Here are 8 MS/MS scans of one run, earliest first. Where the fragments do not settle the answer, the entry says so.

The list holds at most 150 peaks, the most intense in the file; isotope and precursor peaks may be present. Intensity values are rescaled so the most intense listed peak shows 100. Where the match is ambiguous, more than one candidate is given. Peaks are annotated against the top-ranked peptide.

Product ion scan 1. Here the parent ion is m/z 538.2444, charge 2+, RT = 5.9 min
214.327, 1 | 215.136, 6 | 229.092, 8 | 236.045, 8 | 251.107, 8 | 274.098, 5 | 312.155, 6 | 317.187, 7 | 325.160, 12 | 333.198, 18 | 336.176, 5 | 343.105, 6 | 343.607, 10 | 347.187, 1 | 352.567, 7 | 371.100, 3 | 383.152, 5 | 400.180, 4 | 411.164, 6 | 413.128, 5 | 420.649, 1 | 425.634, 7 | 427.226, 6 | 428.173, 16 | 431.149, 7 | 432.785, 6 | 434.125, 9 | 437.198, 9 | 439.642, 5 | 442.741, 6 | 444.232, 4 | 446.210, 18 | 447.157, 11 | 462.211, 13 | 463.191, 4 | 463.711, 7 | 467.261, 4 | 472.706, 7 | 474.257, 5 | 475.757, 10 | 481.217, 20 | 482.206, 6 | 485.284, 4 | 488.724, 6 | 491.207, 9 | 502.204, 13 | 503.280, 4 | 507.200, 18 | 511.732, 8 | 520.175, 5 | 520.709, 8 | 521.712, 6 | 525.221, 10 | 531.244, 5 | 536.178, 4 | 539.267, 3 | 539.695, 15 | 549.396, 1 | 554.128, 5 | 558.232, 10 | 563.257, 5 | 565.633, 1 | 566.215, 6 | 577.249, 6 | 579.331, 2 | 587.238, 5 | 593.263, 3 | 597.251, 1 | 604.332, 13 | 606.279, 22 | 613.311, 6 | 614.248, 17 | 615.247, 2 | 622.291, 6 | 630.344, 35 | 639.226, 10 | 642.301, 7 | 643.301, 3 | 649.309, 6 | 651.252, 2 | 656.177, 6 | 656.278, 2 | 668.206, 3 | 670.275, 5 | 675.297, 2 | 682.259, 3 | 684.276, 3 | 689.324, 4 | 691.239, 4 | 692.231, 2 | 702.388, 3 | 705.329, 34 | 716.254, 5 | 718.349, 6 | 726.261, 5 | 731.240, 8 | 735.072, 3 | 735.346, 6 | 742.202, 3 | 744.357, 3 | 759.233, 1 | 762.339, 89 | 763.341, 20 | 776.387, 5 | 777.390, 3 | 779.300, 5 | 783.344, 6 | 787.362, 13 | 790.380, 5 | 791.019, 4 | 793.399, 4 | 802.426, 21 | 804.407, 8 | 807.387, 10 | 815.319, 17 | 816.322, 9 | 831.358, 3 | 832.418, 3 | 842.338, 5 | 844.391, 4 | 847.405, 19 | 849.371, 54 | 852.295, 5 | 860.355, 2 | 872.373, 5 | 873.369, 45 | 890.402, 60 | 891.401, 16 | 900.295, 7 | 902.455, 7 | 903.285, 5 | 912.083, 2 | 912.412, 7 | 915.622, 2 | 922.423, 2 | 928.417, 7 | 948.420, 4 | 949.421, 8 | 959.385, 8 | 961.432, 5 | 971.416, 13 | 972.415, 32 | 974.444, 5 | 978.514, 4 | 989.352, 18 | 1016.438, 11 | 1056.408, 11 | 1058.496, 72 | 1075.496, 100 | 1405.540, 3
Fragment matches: {"333.198": "y2 +WK", "577.249": "y4 +DE", "705.329": "y5 +Q", "762.339": "y6 +G", "890.402": "y7 +Q", "961.432": "y8 +A", "481.217": "y8(2+)", "614.248": "b6", "872.373": "y7-H2O", "873.369": "y7-NH3", "437.198": "y7-NH3(2+)", "472.706": "y8-NH3(2+)", "482.206": "b5-NH3", "726.261": "b7-NH3", "615.247": "b6 iso1", "763.341": "y6 iso1", "891.401": "y7 iso1"}
Peptide: NAQGQDEWK (probable, 85%)
Molecular formula: C45H66N14O17 | Error: +1.1 ppm | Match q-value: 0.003 | Protein's organism: Periconia digitata | Observed mass: 1074.474 Da

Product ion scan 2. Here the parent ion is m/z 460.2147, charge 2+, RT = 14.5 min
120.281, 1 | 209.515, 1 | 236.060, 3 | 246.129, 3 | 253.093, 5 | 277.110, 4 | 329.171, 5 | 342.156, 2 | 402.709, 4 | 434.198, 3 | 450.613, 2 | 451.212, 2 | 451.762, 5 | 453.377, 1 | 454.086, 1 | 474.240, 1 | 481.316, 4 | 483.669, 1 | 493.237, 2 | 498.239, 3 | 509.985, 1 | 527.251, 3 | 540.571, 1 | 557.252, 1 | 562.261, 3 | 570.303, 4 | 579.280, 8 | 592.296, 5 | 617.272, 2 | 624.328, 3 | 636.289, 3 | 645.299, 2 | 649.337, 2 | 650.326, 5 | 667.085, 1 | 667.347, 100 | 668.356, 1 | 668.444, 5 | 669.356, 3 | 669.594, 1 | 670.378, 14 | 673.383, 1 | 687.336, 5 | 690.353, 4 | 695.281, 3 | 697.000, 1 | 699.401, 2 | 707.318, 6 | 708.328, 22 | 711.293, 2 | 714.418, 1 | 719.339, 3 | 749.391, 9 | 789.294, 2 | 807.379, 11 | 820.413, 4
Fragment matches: none made
Peptide: unknown
Observed mass: 918.415 Da

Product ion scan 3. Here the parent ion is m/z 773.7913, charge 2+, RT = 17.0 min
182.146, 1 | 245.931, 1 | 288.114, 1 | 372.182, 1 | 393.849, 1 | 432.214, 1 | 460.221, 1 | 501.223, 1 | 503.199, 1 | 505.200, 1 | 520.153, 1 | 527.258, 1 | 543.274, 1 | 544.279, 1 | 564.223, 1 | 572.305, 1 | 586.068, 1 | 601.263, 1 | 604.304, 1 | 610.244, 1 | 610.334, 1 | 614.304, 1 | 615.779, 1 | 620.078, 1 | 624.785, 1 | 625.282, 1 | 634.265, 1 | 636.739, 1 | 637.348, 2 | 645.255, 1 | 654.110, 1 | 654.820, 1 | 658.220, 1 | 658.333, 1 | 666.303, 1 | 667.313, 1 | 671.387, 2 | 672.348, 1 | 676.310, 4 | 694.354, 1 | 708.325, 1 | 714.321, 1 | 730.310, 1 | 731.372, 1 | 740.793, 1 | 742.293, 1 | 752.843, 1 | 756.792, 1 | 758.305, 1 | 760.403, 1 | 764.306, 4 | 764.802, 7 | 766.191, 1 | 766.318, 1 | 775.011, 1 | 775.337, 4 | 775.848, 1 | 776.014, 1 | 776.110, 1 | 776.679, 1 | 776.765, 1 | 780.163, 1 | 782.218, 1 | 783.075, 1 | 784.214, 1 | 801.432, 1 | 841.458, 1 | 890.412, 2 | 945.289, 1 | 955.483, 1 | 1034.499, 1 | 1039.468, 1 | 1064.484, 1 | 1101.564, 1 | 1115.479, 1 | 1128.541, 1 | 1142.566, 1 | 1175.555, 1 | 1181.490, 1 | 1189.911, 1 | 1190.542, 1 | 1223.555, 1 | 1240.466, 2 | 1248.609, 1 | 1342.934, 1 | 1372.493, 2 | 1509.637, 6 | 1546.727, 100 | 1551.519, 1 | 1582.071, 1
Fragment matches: none made
Peptide: not identified
Observed mass: 1545.568 Da

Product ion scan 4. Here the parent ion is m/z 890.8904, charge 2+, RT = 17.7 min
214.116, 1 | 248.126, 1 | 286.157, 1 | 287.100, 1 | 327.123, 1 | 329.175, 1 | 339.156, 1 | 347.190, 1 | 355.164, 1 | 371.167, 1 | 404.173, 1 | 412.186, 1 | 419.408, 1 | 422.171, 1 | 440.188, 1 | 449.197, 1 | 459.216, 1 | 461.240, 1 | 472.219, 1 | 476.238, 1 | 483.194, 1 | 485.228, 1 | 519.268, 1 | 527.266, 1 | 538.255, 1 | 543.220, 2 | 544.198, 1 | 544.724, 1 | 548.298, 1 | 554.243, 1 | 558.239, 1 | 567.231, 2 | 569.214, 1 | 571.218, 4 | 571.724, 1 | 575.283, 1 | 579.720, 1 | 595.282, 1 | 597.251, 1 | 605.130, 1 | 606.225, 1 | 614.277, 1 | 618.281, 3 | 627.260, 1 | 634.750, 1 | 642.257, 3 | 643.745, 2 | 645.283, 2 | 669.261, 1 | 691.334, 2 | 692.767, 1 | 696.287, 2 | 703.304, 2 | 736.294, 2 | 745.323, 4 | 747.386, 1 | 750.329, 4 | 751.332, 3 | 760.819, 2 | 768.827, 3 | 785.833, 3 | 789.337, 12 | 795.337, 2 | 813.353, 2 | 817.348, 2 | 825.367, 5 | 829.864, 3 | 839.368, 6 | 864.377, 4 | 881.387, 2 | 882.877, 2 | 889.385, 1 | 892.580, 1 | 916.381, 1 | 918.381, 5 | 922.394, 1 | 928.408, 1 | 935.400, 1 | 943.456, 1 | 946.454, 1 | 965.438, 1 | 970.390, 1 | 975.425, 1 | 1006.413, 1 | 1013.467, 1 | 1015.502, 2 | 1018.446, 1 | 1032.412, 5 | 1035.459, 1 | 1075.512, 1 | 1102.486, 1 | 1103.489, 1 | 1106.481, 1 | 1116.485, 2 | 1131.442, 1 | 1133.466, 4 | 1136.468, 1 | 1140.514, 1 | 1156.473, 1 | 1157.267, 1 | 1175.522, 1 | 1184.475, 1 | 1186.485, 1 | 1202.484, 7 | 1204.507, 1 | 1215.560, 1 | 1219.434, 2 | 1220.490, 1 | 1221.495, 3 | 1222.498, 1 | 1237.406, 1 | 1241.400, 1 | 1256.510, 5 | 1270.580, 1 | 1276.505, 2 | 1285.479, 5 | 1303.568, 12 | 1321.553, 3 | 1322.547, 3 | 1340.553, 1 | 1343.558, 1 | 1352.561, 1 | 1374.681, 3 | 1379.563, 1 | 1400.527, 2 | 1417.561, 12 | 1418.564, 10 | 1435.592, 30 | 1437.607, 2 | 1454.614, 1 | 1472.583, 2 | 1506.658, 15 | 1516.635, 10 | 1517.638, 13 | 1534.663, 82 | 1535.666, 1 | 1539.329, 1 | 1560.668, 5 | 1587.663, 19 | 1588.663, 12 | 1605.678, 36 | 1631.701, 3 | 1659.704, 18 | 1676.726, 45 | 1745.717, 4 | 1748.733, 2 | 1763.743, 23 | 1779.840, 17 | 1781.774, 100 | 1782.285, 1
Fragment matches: none made
Peptide: unassigned
Observed mass: 1779.766 Da

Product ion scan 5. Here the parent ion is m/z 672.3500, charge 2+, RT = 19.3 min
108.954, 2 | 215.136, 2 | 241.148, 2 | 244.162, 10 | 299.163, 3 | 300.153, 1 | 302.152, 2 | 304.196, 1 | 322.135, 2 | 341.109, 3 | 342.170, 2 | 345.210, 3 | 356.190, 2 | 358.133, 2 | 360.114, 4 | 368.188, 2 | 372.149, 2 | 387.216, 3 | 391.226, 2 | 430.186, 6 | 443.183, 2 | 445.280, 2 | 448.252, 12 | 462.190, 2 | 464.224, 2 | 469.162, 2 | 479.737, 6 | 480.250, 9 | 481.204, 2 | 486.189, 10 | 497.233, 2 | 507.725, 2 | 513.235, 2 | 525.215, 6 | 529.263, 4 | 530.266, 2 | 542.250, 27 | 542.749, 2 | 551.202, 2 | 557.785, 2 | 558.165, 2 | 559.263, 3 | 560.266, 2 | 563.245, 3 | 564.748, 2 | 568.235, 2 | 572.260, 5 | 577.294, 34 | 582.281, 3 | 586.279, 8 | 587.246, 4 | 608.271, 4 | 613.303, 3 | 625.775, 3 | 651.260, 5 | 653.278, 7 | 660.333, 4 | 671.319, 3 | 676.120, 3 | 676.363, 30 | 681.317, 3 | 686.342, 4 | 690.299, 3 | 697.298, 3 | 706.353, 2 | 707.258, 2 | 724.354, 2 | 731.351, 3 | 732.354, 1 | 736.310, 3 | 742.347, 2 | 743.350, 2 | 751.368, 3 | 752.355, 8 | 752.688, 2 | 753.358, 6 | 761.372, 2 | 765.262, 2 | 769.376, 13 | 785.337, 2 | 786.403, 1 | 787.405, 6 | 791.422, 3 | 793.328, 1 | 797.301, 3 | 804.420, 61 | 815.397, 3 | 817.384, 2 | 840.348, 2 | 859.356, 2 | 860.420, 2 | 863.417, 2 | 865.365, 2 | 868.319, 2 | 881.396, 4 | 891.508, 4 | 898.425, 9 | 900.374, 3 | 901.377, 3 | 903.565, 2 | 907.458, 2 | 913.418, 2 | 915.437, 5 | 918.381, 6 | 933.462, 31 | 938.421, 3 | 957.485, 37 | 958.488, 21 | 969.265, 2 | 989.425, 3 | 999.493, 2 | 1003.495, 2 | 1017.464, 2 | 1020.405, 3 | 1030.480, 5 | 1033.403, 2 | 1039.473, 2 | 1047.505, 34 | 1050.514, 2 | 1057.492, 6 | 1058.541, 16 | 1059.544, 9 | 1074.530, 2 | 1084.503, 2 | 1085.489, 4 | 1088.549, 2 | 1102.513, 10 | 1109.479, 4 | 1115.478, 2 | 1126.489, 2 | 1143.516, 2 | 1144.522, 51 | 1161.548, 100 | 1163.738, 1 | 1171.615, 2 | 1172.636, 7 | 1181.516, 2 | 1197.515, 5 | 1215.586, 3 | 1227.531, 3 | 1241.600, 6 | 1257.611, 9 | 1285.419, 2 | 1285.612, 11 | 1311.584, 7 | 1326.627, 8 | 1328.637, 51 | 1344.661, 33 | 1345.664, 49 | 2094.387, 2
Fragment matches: {"345.210": "y3 +PTK", "860.420": "y8", "957.485": "y9 +P", "1058.541": "y10 +T", "1171.615": "y11 +L", "387.216": "b4", "999.493": "b10", "577.294": "y11-H2O(2+)", "958.488": "y9 iso1", "1059.544": "y10 iso1"}
Peptide: TALTPEVDATPTK (outside chance, 30%)
Observed mass: 1342.685 Da
Likely co-fragmented peptide: AINNEQVEGFPK [z=2] - y2 244.162, y4 448.252, b5 542.250, y6 676.363, b7 769.376, y7 804.420, b8 898.425, y8 933.462, y9 1047.505, b10 1102.513, y10 1161.548

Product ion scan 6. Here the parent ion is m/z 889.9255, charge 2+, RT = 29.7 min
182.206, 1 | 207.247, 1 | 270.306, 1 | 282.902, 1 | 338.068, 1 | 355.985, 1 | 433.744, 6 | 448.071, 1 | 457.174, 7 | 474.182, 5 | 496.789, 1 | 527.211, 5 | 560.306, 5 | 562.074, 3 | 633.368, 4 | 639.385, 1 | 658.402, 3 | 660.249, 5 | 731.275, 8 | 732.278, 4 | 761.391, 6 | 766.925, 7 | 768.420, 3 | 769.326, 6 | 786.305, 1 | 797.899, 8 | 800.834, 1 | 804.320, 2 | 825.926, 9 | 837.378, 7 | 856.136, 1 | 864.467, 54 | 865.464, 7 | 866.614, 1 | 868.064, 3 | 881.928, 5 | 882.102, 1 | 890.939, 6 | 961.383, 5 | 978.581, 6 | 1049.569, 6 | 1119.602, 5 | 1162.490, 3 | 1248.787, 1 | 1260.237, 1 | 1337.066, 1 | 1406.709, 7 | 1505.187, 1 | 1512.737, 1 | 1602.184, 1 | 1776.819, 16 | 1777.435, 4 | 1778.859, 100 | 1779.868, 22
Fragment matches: {"864.467": "y7", "560.306": "y10(2+) +AAL", "1406.709": "y13 +TAD", "761.391": "y14(2+) +D", "474.182": "b5", "660.249": "b7 +AD", "731.275": "b8 +A", "527.211": "b6-H2O", "1778.859": "parent", "732.278": "b8 iso1", "865.464": "y7 iso1", "1779.868": "parent iso1"}
Peptide: [+42.0106]-SGADTADAALPHNDLLR (favoured, 65%)
Observed mass: 1777.836 Da

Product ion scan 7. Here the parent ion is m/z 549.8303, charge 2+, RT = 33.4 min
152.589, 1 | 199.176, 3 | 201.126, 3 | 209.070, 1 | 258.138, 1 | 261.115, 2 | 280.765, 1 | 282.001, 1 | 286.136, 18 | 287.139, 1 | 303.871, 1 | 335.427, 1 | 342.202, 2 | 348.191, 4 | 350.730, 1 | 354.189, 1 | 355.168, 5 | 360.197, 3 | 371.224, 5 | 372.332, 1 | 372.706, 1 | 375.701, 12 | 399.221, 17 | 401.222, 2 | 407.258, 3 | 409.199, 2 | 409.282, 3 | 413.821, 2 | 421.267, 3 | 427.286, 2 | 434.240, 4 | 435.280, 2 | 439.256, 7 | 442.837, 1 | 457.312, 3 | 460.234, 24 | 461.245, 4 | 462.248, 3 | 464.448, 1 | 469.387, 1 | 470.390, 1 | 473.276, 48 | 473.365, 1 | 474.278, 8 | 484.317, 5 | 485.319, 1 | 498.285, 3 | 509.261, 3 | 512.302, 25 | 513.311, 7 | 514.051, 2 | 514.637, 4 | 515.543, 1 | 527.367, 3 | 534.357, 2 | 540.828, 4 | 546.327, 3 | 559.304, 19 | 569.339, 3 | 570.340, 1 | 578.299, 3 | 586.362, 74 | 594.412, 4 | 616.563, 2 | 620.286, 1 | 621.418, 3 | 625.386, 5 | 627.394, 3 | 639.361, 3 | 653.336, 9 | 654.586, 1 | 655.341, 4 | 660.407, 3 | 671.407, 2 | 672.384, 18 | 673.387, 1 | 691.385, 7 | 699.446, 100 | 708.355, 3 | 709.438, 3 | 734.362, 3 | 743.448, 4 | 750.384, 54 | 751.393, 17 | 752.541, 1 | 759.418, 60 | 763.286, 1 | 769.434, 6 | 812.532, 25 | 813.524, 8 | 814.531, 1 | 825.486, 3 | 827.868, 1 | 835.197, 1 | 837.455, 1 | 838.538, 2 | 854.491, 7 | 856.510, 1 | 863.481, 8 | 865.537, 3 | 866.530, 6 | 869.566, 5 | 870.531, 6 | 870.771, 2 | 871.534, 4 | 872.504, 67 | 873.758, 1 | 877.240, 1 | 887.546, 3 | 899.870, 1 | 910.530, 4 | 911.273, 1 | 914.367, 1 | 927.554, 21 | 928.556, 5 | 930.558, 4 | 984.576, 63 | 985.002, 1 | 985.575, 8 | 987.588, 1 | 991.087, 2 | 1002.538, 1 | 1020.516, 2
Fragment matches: {"360.197": "y3 +QGR", "473.276": "y4 +L", "586.362": "y5 +I", "699.446": "y6 +L", "812.532": "y7 +L", "927.554": "y8 +D", "984.576": "y9 +G", "286.136": "b3 +IGD", "399.221": "b4 +L", "512.302": "b5 +L", "625.386": "b6 +I", "866.530": "b8 +LQ", "569.339": "y5-NH3", "910.530": "y8-NH3", "371.224": "a4", "838.538": "a8", "342.202": "int. DLL", "287.139": "b3 iso1", "474.278": "y4 iso1", "570.340": "y5-NH3 iso1", "928.556": "y8 iso1", "985.575": "y9 iso1"}
Peptide: IGDLLILQGR isolated at M+1 (probable, 90%)
Molecular formula: C49H88N14O14 | Observed mass: 1097.646 Da (M+1 peak)

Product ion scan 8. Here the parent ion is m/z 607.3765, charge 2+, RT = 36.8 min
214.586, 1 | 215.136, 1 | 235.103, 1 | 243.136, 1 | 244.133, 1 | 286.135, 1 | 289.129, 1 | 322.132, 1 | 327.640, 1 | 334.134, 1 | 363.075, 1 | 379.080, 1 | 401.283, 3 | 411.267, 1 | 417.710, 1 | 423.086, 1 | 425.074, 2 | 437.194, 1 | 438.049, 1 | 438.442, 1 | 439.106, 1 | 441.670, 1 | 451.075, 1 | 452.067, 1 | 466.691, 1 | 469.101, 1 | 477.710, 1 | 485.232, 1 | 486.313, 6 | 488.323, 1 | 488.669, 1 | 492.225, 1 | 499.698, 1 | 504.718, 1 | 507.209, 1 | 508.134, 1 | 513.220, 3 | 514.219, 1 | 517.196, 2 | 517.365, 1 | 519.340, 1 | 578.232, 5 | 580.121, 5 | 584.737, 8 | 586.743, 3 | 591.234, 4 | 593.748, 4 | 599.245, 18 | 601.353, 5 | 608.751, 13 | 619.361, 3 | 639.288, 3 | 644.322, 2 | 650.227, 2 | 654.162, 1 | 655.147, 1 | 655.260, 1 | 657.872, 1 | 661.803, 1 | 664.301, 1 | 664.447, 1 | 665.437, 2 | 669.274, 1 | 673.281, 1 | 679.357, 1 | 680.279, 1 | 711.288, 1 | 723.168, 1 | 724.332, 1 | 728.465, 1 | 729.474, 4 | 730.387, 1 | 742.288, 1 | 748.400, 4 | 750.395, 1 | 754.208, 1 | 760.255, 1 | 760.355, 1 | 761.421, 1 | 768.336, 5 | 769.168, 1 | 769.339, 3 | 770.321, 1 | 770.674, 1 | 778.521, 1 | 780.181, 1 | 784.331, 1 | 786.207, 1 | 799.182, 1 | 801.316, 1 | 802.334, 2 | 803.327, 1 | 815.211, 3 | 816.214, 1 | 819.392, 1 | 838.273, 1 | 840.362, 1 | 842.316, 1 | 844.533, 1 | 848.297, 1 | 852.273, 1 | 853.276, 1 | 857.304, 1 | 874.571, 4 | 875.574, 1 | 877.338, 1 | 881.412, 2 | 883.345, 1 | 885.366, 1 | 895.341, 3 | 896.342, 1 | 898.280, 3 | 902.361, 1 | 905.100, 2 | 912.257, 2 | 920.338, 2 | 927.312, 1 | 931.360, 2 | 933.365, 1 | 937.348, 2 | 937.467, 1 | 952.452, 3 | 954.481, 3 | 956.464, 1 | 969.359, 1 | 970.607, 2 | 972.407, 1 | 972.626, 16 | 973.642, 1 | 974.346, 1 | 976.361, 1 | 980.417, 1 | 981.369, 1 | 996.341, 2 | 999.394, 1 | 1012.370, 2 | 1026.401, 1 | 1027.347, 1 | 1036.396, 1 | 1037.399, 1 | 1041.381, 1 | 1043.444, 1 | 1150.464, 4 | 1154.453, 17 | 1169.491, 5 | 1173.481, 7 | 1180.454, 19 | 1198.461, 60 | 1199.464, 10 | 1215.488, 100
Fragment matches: none made
Peptide: unknown
Observed mass: 1212.738 Da

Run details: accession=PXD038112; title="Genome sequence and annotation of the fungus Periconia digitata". The sample is from Periconia digitata. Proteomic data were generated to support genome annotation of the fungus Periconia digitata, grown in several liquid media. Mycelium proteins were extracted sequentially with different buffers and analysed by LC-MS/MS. Mycelium ground in liquid nitrogen, sequential Tris/NaCl/urea/guanidine extraction, reduction, alkylation, trypsin digestion, C18 cleanup; nanoUHPLC timsTOF Pro PASEF DDA, Aurora C18 column, 57 min gradient. Enzyme used for proteolysis: trypsin. MS used: timsTOF Pro.